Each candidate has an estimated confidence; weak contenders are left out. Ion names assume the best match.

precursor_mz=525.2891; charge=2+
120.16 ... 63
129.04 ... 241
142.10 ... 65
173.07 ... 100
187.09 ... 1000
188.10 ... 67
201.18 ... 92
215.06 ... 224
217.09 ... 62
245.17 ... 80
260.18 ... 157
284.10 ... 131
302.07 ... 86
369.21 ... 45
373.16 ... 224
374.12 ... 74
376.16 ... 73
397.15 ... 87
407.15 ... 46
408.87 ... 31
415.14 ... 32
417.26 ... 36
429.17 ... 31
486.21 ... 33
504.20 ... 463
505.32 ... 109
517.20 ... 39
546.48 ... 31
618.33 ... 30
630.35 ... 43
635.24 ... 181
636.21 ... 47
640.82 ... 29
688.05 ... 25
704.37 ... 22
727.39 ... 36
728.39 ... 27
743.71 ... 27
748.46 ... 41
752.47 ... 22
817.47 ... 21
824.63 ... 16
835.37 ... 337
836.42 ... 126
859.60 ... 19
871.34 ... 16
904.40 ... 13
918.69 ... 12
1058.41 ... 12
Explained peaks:
mz,ion
260.18,y2 +KI
407.15,y3 +F
504.20,y4 +P
635.24,y5 +M
748.46,y6 +I
835.37,y7 +S
215.06,b2 +DV
302.07,b3 +S
415.14,b4 +I
486.21,y4-H2O
618.33,y5-NH3
817.47,y7-H2O
284.10,b3-H2O
397.15,b4-H2O
187.09,a2
505.32,y4 M+1
636.21,y5 M+1
836.42,y7 M+1
ID: DVSIMPFKI
How sure: 99%
Chemical formula: C49H80N10O13S | Theoretical neutral mass: 1048.5627 Da | Error: +0.9 ppm | Share of listed intensity explained: 65% | Bond coverage: 6 of 8 | Observed mass: 1048.564 Da | Specificity: one end was not made by the enzyme | Residues whose order the peaks leave open: D1-V2, K8-I9

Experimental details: Proteolytic enzyme: trypsin. Acquisition: HCD on Orbitrap Fusion. Fragments were measured at unit resolution, so match them within 0.5 m/z.